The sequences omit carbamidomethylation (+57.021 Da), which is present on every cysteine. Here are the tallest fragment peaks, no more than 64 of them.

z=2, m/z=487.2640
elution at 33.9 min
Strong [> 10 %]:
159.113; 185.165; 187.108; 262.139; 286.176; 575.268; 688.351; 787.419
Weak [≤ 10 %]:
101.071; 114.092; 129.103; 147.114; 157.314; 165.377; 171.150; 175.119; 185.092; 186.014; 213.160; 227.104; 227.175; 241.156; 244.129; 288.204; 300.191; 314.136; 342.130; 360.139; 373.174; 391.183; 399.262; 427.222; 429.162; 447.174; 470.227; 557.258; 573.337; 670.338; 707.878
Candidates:
  SVVLSPEDK: 99%
PTMs: none | Molecular formula: C42H72N10O16 | Matched intensity: 92% | Precursor neutral mass: 972.513 Da
Peak identities:
129.103,y1-H2O
147.114,y1
159.113,a2
185.092,internal SP
185.165,internal VL-CO
187.108,b2
213.160,internal VL
227.104,internal PE
244.129,y2-H2O
262.139,y2
286.176,b3
300.191,internal VLS
314.136,internal SPE
342.130,internal PED
373.174,y3-H2O
391.183,y3
399.262,b4
427.222,internal LSPE
429.162,internal SPED
470.227,y4-H2O
557.258,y5-H2O
575.268,y5
670.338,y6-H2O
688.351,y6
787.419,y7

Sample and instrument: Digestion: trypsin. The measurements used Q Exactive as the mass spectrometer and HCD for fragmentation.